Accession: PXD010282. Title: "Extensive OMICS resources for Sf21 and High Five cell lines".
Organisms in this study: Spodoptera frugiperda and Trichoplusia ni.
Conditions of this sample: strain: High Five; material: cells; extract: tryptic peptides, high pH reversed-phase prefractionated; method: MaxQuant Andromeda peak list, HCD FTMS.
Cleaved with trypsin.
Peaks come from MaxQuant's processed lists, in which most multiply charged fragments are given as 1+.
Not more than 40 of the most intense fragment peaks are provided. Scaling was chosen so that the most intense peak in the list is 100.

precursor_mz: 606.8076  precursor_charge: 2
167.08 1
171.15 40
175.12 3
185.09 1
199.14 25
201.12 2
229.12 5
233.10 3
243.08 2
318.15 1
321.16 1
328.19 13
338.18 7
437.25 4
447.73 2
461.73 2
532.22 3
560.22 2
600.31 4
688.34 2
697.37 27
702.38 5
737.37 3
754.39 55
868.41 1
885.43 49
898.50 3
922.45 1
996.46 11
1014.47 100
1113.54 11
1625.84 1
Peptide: VVEMGPYVYR
Estimated confidence: very high
PTMs: none; Elemental formula: C56H85N13O15S; Mass error: -0.2 ppm; Intensity explained: 93%; Cleavages seen: 9 of 9; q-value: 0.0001; Organism: Trichoplusia ni; Neutral mass: 1211.601 Da; Order not fixed by the main ion series: none
Explained peaks: {"y_8": 1014.47, "y_6": 754.39, "y_7": 885.43, "a_2": 171.15, "y_5": 697.37, "b_2": 199.14, "b_3": 328.19, "y_9": 1113.54, "y_8-H2O": 996.46, "y_2": 338.18, "int. VE": 229.12, "y_3": 437.25, "y_4": 600.31, "y_1": 175.12, "y_6-NH3": 737.37, "int. VE-CO": 201.12, "int. GPY": 318.15, "y_7-NH3": 868.41, "y_2-NH3": 321.16}